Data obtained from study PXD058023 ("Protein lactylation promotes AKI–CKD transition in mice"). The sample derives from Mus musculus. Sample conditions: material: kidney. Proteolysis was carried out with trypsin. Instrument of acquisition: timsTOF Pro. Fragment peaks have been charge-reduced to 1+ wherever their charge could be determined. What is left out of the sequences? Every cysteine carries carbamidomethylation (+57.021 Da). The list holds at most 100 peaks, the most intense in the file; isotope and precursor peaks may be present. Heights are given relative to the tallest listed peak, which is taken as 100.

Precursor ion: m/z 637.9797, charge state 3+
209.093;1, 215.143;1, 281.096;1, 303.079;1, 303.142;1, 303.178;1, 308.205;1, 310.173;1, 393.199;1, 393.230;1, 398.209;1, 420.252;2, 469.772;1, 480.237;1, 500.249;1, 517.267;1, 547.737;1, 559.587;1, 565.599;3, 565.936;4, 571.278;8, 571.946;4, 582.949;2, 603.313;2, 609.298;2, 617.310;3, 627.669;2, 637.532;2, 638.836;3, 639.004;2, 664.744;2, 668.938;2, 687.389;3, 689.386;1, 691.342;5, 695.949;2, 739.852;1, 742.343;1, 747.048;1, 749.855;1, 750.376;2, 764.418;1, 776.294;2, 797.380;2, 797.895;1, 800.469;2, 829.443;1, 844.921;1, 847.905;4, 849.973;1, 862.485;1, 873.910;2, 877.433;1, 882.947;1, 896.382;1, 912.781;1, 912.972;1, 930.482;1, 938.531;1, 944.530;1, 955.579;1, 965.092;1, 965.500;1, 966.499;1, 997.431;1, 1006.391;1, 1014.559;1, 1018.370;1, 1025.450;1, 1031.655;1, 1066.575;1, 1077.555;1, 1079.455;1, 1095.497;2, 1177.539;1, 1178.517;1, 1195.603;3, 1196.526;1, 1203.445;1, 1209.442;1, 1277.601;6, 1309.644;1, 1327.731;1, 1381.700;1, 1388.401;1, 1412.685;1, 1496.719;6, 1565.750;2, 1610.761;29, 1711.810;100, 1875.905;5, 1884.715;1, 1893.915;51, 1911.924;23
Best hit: SLTNDWEEHLAVK(+86.04)HF
Assignment confidence: 90%
Elemental formula: C87H126N22O27
Calculated mass: 1910.9163 Da
Bonds covered: 11 of 14
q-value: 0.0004
Species: Mus musculus
Observed mass: 1910.917 Da
Specificity: one end was not made by the enzyme
Residues whose order the peaks leave open: S1-L2, E8-H9, A11-V12
Marked peaks: 303.14 -> y2; 398.21 -> b4-H2O; 500.25 -> y3-NH3; 517.27 -> y3; 547.74 -> b9-H2O^2+; 571.28 -> y13^3+; 687.39 -> y5; 691.34 -> y10^2+; 739.85 -> y11-H2O^2+; 797.38 -> y12-NH3^2+; 800.47 -> y6; 847.91 -> y13-NH3^2+; 873.91 -> b14^2+; 1066.58 -> y8; 1195.60 -> y9; 1381.70 -> y10; 1496.72 -> y11; 1610.76 -> y12; 1711.81 -> y13; 1911.92 -> parent